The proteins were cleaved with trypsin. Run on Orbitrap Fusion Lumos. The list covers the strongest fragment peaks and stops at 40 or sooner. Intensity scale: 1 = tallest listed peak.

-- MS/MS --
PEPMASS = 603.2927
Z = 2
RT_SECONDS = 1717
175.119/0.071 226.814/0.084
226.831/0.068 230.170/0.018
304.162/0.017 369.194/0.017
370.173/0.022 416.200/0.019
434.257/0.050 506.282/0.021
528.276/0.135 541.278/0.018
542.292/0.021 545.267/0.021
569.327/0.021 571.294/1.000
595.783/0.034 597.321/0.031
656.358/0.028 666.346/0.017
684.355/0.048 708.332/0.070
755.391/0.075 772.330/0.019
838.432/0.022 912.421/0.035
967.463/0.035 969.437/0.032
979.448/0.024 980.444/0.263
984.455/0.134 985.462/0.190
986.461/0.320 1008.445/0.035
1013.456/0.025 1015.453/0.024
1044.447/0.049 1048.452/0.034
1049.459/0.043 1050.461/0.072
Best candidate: (+304.21)-EYSAM(+15.99)ER (confidence 90%)
Mods: a TMTpro tag on the N-terminus and oxidation on M5
Formula: C44[13C]7H81N11[15N]2O18S
Error: -0.9 ppm
Explained intensity: 46%
Marked peaks:
ion	m/z
y1	175.119
y2	304.162
b1	434.257
y5-CH4SO	545.267
a2	569.327
parent-CH4SO^2	571.294
b2	597.321
a3	656.358
b3-H2O	666.346
b3	684.355
y6-CH4SO	708.332
b4	755.391
y6	772.330
b5-CH4SO	838.432
b6-H2O	1013.456